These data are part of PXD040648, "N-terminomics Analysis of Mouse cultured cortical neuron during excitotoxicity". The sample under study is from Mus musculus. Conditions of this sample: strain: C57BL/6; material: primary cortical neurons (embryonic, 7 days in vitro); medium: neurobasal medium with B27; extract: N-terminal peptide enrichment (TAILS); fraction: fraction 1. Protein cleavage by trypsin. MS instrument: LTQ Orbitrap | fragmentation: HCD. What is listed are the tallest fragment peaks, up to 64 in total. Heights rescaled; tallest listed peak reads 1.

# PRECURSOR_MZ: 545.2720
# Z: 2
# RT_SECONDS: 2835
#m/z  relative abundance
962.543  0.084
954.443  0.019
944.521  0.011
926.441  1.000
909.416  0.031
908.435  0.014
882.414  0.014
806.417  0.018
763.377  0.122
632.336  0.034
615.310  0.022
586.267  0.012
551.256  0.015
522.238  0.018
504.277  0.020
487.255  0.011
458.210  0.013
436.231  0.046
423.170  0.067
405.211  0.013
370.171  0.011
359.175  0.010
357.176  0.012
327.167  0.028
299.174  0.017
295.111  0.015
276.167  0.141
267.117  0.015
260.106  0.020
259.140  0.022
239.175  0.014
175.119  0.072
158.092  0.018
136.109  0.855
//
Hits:
* [+32.0564]-MYMQVETR (high, 90%)
Modified residues: a deuterated dimethyl label on the N-terminus; Elemental formula: C46H72[2H]4N12O14S2; Monoisotopic mass: 1088.5296 Da; Precursor mass error: -0.2 ppm; Intensity explained: 92%; Bonds covered: 7 of 7; Protein: Cytochrome b-245 chaperone 1 (Cybc1, Q3TYS2); Species: Mus musculus; Order not shown by the fragments: none
Peak labels: 926.441 [y7]; 136.109 [a1]; 276.167 [y2]; 763.377 [y6]; 175.119 [y1]; 423.170 [YMQ internal]; 632.336 [y5]; 909.416 [y7-NH3]; 327.167 [b2]; 259.140 [y2-NH3]; 615.310 [y5-NH3]; 504.277 [y4]; 260.106 [MQ internal]; 522.238 [YMQV internal]; 158.092 [y1-NH3]; 299.174 [a2]; 267.117 [YM-CO internal]; 295.111 [YM internal]; 908.435 [y7-H2O]; 405.211 [y3]; 458.210 [b3]; 357.176 [QVE internal]; 586.267 [b4]; 487.255 [y4-NH3]; 359.175 [MQV internal]